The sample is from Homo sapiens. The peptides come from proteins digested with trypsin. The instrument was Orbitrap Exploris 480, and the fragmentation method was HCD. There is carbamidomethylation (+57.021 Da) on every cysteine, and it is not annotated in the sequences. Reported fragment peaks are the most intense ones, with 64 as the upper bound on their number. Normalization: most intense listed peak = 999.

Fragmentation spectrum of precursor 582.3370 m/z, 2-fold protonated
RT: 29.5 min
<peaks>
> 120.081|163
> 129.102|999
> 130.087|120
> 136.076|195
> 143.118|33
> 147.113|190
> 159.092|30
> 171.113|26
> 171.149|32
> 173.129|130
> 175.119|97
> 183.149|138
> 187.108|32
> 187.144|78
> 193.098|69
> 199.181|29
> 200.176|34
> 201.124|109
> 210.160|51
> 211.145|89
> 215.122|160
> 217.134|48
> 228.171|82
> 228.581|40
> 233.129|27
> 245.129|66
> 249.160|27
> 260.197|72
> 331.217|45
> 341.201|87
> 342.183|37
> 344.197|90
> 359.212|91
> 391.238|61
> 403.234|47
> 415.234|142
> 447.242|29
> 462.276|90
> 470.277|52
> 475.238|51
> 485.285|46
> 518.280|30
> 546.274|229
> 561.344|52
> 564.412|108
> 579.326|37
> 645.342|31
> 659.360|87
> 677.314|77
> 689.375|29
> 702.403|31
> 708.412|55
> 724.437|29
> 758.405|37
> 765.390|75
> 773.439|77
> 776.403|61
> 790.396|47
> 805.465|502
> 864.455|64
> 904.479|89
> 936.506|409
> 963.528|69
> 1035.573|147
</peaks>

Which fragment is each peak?
y1 +K	147.113
y2 +I	260.197
y3 +M	391.238
y4 +A	462.276
y5 +V	561.344
y6 +F	708.412
y7 +P	805.465
y7^2	403.234
y8 +M	936.506
y9 +V	1035.573
b2 +KV	228.171
b3 +M	359.212
b6 +PFV	702.403
b7 +A	773.439
b8 +M	904.479
y1-18	129.102
y1-17	130.087
b2-18	210.160
b2-17	211.145
b3-18	341.201
b3-17	342.183
a2	200.176
a3	331.217
int VA-28	143.118
int VA	171.113
int PF-28	217.134
int PF	245.129
int PFV	344.197
int PFVA	415.234
int VMPF	475.238
int PFVAM	546.274
int PFVAMI	659.360
imm. F	120.081

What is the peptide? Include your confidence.
KVMPFVAMIK [0.99]